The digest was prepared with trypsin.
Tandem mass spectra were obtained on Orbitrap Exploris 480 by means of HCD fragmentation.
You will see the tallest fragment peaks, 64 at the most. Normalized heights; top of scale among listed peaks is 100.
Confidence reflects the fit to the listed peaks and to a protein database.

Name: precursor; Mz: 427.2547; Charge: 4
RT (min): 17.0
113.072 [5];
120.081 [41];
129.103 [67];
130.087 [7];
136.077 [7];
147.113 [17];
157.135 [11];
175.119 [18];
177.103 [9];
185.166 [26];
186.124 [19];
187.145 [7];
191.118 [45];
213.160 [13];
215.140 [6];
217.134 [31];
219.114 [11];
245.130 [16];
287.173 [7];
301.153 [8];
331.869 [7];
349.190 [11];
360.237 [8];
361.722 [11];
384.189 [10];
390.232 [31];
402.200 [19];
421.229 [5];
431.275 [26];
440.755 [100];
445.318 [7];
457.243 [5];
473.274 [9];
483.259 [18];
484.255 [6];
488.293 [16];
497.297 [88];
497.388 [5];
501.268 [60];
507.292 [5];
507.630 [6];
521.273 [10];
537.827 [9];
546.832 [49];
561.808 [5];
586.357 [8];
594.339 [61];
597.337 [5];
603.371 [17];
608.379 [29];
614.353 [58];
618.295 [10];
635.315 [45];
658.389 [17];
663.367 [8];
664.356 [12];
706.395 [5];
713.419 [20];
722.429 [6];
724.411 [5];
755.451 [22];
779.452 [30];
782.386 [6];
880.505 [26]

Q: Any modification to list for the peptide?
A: Nope.

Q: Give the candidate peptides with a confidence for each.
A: KGDTVLVLTGKYAGKR
Match confidence: almost certain, 99%

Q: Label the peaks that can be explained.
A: Imm-Y = 136.077; y1+ = 175.119; int VL-CO = 185.166; b2+ = 186.124; int LT-CO = 187.145; int VL = 213.160; int LT = 215.140; int TGK = 287.173; b3+ = 301.153; y9+++ = 331.869; int GKY = 349.190; y3+ = 360.237; y6++ = 361.722; b4-H2O+ = 384.189; y7++ = 390.232; b4+ = 402.200; y4+ = 431.275; y8++ = 440.755; a5+ = 473.274; b5-H2O+ = 483.259; y9-H2O++ = 488.293; y9++ = 497.297; b5+ = 501.268; y14+++ = 507.630; y10-H2O++ = 537.827; y10++ = 546.832; a6+ = 586.357; y5+ = 594.339; y11++ = 603.371; b6+ = 614.353; b7+ = 713.419; y6+ = 722.429; y7+ = 779.452; y8+ = 880.505

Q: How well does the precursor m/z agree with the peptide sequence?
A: The error is +0.6 ppm relative to the theoretical m/z of 427.2544.

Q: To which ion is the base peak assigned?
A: At m/z 440.755 the ion is y8++, which denotes the last 8 residues (TGKYAGKR), charge 2+.